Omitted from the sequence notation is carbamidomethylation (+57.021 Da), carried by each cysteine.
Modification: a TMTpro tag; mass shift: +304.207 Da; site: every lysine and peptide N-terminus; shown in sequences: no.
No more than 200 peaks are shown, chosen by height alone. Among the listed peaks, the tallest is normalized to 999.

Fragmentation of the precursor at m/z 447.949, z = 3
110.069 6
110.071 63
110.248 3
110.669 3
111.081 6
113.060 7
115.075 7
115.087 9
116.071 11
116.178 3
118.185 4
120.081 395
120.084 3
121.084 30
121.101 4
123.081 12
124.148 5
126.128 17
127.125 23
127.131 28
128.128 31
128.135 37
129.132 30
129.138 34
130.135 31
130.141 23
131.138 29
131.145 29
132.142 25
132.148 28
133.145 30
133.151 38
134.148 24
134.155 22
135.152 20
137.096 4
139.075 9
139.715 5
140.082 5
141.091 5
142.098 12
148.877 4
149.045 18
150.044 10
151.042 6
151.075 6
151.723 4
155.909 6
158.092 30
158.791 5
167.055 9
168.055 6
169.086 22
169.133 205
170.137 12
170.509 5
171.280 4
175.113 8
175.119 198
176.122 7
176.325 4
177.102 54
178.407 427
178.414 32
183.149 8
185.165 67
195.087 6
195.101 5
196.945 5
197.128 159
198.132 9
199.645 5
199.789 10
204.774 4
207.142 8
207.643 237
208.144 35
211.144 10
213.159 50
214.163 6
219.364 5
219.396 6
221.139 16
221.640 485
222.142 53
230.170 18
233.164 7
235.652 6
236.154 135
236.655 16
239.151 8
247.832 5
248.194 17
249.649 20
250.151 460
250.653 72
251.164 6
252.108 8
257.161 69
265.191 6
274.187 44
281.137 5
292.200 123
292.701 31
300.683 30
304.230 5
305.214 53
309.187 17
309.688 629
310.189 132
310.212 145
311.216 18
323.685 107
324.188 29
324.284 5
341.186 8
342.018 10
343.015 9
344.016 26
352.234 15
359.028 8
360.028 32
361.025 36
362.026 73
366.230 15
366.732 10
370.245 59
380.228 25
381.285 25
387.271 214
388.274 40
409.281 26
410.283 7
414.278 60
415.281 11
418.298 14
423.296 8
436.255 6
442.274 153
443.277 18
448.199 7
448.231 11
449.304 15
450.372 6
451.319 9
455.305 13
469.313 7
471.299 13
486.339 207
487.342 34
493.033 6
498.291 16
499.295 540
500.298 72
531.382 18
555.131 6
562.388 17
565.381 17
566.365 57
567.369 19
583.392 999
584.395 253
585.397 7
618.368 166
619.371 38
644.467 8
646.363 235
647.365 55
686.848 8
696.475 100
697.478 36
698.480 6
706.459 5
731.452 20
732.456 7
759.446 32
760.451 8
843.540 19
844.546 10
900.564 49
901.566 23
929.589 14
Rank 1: HGFLPVLVR (99%)
Modified residues: only the fixed ones; Elemental formula: C58[13C]7H105N15[15N]2O13; Theoretical neutral mass: 1340.8253 Da; Explained intensity: 73%; Bond coverage: 8 of 8; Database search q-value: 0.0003; Source protein: E3 ubiquitin-protein ligase HUWE1 (HUWE1, Q7Z6Z7); Taxon: Homo sapiens; Neutral mass: 1340.825 Da
Peak annotations: 110.071 (imm H), 120.081 (imm F), 121.084 (imm F iso1), 126.128 (tag reporter), 127.125 (tag reporter), 127.131 (tag reporter), 128.128 (tag reporter), 128.135 (tag reporter), 129.132 (tag reporter), 129.138 (tag reporter), 130.135 (tag reporter), 130.141 (tag reporter), 131.138 (tag reporter), 131.145 (tag reporter), 132.142 (tag reporter), 132.148 (tag reporter), 133.145 (tag reporter), 133.151 (tag reporter), 134.148 (tag reporter), 134.155 (tag reporter), 135.152 (tag reporter), 158.092 (y1-NH3), 169.133 (int PV-CO), 170.137 (int PV-CO iso1), 175.119 (y1), 176.122 (y1 iso1), 183.149 (int LP-CO), 185.165 (int VL-CO), 197.128 (int PV), 198.132 (int PV iso1), 211.144 (int LP), 213.159 (int VL), 214.163 (int VL iso1), 221.640 (b1++), 222.142 (b1++ iso1), 250.151 (b2++), 250.653 (b2++ iso1), 257.161 (y2-NH3), 274.187 (y2), 292.200 (y5++), 292.701 (y5++ iso1), 305.214 (intact tag), 310.212 (int LPV), 311.216 (int LPV iso1), 323.685 (b3++), 324.188 (b3++ iso1), 370.245 (y3-NH3), 380.228 (b4++), 387.271 (y3), 388.274 (y3 iso1), 409.281 (int PVLV), 410.283 (int PVLV iso1), 414.278 (a1), 415.281 (a1 iso1), 423.296 (int LPVL), 442.274 (b1), 443.277 (b1 iso1), 469.313 (y4-NH3), 471.299 (a2), 486.339 (y4), 487.342 (y4 iso1), 499.295 (b2), 500.298 (b2 iso1), 566.365 (y5-NH3), 567.369 (y5-NH3 iso1), 583.392 (y5), 584.395 (y5 iso1), 585.397 (y5 iso2), 618.368 (a3), 619.371 (a3 iso1), 646.363 (b3), 647.365 (b3 iso1), 696.475 (y6), 697.478 (y6 iso1), 698.480 (y6 iso2), 731.452 (a4), 732.456 (a4 iso1), 759.446 (b4), 760.451 (b4 iso1), 843.540 (y7), 844.546 (y7 iso1), 900.564 (y8), 901.566 (y8 iso1)

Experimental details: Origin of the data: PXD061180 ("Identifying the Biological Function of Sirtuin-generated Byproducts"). Biological source: Homo sapiens. The sample: strain: HCT116; material: cell lysate; extract: soluble fraction after 48-58 °C heat gradient; multiplexed treatments: water control, O-acetyl-ADP-ribose, ADP-ribose, nicotinamide, NAD, AMP (1 mM each). Proteins were subjected to digestion with trypsin. The fragmentation method was HCD, and the measurements were made on Orbitrap Fusion Lumos.